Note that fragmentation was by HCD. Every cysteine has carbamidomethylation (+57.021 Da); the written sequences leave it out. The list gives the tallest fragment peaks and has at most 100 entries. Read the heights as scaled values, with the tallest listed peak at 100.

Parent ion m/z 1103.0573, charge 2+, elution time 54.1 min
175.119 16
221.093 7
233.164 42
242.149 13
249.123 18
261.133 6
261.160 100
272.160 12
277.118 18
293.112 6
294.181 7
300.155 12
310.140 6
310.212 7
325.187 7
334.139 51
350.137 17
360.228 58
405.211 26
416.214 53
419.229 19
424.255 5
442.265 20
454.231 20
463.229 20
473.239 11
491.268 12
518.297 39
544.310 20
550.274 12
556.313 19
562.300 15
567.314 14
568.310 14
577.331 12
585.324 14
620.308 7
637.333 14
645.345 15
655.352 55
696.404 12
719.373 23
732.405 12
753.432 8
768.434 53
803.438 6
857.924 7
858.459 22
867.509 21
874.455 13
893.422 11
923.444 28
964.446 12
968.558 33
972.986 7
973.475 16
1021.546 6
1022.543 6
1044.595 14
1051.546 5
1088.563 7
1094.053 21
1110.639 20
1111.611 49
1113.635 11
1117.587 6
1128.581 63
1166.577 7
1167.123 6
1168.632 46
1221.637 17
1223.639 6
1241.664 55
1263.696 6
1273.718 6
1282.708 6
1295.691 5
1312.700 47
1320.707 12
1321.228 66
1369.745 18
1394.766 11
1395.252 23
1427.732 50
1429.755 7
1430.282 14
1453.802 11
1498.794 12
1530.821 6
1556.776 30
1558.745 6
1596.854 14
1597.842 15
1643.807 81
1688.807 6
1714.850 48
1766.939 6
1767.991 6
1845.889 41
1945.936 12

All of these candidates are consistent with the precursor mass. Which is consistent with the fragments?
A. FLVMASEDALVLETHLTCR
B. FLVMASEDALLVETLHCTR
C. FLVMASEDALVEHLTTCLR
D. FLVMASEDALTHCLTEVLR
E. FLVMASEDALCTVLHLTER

E (FLVMASEDALCTVLHLTER). For the b and y ions, the match counts are 18 for A, 18 for B, 18 for C, 18 for D and 23 for E.

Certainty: near certain
Identified fragments: 261.16 b2 | 1643.81 y14 | 1128.58 y9 | 360.23 b3 | 655.35 y5 | 1241.66 y10 | 768.43 y6 | 1427.73 y12 | 1714.85 y15 | 1312.70 y11 | 233.16 a2 | 1845.89 y16 | 518.30 y4 | 968.56 y8 | 1556.78 y13 | 923.44 y16^2 | 405.21 y3 | 1094.05 p-18^2 | 867.51 y7 | 175.12 y1 | 562.30 b5 | 637.33 y5-18 | 300.16 internal-DAL | 964.45 b9 | 491.27 b4 | 857.92 y15^2 | 972.99 y17^2 | 1295.69 y11-17